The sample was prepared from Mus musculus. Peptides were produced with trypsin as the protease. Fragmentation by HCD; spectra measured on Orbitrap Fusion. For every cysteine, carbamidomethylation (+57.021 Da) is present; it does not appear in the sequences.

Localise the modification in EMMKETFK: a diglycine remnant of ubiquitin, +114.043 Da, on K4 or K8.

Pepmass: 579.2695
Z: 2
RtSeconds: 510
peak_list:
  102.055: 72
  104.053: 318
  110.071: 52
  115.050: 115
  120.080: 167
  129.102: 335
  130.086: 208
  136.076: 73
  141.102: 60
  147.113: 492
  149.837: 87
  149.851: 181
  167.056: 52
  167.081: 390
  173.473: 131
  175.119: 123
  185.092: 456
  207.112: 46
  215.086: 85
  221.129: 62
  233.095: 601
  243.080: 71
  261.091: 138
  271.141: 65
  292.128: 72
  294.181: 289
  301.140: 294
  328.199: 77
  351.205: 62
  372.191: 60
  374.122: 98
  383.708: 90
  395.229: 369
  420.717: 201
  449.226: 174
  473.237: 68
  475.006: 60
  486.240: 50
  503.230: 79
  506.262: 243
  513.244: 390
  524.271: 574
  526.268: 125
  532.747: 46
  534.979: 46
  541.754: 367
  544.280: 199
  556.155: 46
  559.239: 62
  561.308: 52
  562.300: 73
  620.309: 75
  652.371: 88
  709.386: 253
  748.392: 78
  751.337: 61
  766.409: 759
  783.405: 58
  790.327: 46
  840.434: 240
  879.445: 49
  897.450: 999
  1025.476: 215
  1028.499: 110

The position is K4, as in EMMK(+114.04)ETFK. There is a fit between y(1) at 147.113, y(3) at 395.229 and y(4) at 524.271 and K4, and none between y(1) at 147.113, y(3) at 395.229 and y(4) at 524.271 and K8.

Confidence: 0.99
Fragment assignments: [(897.450, "y(6)"), (766.409, "y(5)"), (233.095, "a(2)"), (524.271, "y(4)"), (147.113, "y(1)"), (395.229, "y(3)"), (129.102, "y(1)-H2O"), (104.053, "M immonium"), (294.181, "y(2)"), (506.262, "y(4)-H2O"), (130.086, "y(1)-NH3"), (449.226, "y(6)²⁺"), (120.080, "F immonium"), (261.091, "b(2)"), (1028.499, "y(7)"), (374.122, "b(3)-H2O"), (383.708, "y(5)²⁺"), (503.230, "int. MK(+114.04)E"), (748.392, "y(5)-H2O"), (102.055, "a(1)"), (243.080, "b(2)-H2O"), (473.237, "int. K(+114.04)ET"), (372.191, "int. K(+114.04)E"), (879.445, "y(6)-H2O")]